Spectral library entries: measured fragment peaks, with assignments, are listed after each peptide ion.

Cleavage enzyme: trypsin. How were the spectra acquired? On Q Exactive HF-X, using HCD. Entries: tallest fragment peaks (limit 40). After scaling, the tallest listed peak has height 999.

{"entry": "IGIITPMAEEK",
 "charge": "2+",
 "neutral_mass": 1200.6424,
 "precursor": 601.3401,
 "mz": [104.0547, 120.0825, 129.1042, 136.0777, 147.1151, 169.1355, 171.1150, 173.1307, 175.1213, 199.1831, 200.1426, 201.1261, 215.1415, 217.1397, 227.1781, 233.1678, 239.1782, 247.0782, 284.2003, 300.9118, 300.9564, 309.1851, 357.1817, 367.2378, 369.2916, 385.2488, 429.1845, 471.2497, 476.2407, 552.2849, 561.3451, 587.3602, 606.3168, 704.3369, 805.3853, 877.4907, 878.4788, 918.4719, 974.5376, 1088.5797],
 "y": [133, 592, 211, 302, 145, 212, 285, 571, 116, 421, 118, 249, 103, 189, 343, 207, 139, 99, 668, 97, 128, 941, 99, 156, 100, 116, 110, 125, 141, 111, 102, 127, 133, 999, 932, 103, 175, 669, 108, 351],
 "label": ["imm M", "", "y(1)-H2O", "", "y(1)", "", "b(2)", "", "", "", "", "", "", "", "", "", "", "", "b(3)", "", "", "", "", "", "", "internal-GIIT", "internal-PMAE", "", "y(4)", "", "", "", "", "y(6)", "y(7)", "", "", "y(8)", "", "y(10)"]}
P(correct): 90%